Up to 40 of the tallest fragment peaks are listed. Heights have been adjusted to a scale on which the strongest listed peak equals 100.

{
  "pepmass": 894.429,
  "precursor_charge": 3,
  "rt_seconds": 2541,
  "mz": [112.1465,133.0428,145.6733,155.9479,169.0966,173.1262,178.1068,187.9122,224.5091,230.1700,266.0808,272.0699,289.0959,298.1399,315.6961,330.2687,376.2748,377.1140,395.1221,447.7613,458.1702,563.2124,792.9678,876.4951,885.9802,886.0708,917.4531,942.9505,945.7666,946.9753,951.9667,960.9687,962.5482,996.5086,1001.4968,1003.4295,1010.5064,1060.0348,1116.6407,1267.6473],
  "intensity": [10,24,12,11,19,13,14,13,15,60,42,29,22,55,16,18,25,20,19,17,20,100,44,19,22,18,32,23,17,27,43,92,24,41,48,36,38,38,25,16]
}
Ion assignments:
266.0808,y2 +C(+57.02)S
395.1221,y3 +E
563.2124,y5 +PA
1003.4295,b8
917.4531,b14^2
960.9687,b15^2 +S
1010.5064,b16^2 +V
1060.0348,b17^2 +V
377.1140,y3-H2O
951.9667,b15-H2O^2
1001.4968,b16-H2O^2
169.0966,internal PA
289.0959,internal C(+57.02)Q
298.1399,internal PAE
458.1702,internal PAEC(+57.02)
133.0428,immonium C(cam)
230.1700,cleaved tag
Call: FTC(+57.02)QVTHEGSTVEK(+229.16)SVVPAEC(+57.02)S (prob. 0.90)
Formula: C110[13C]4H182N29[15N]O40S2; Intensity explained: 60%; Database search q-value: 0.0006; Order taken from the database: F1-E8, G9-K14, P18-A19, C21-S22

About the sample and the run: Species of origin: Felis catus. Sample details: material: kidney medulla. Digestion of the proteins employed trypsin. Acquired on Orbitrap Fusion Lumos.